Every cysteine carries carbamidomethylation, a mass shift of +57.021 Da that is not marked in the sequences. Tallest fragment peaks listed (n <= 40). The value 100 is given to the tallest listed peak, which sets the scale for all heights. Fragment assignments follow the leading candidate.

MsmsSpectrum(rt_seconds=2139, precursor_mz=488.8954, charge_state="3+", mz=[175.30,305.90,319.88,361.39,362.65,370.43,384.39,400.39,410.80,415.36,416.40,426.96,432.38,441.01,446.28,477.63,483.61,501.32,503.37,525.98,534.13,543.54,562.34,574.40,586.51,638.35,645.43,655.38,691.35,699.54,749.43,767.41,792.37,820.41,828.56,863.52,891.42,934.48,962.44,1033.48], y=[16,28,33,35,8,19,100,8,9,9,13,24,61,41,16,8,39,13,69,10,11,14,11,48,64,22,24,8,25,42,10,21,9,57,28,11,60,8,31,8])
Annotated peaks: 175.30 [y1+], 361.39 [y3+], 432.38 [y4+], 503.37 [y5+], 574.40 [y6+], 645.43 [y7+], 562.34 [b4+], 691.35 [b5+], 820.41 [b6+], 410.80 [b6++], 891.42 [b7+], 446.28 [b7++], 962.44 [b8+], 1033.48 [b9+], 416.40 [b3-NH3+], 415.36 [b3-H2O+ or y4-NH3+]
Candidate: FREEEEAAAAGER, probability 99%
Explained intensity: 46% | Source protein: Cilia- and flagella-associated protein 418 (CFAP418, A0A6J0SXG2) | Organism: Pogona vitticeps | Observed mass: 1463.664 Da

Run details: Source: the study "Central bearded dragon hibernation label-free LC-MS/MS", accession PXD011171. The sample was sourced from Pogona vitticeps. The study profiles transcriptome and proteome changes across the hibernation season in a reptile, the central bearded dragon. Brain, heart and skeletal muscle were taken from three male animals per time point; proteomics compared late hibernation with 2 months post-arousal using label-free quantification. Proteolysis was carried out with trypsin. Instrument = Orbitrap Fusion Lumos. Expect fragment mass errors of up to 0.5 m/z.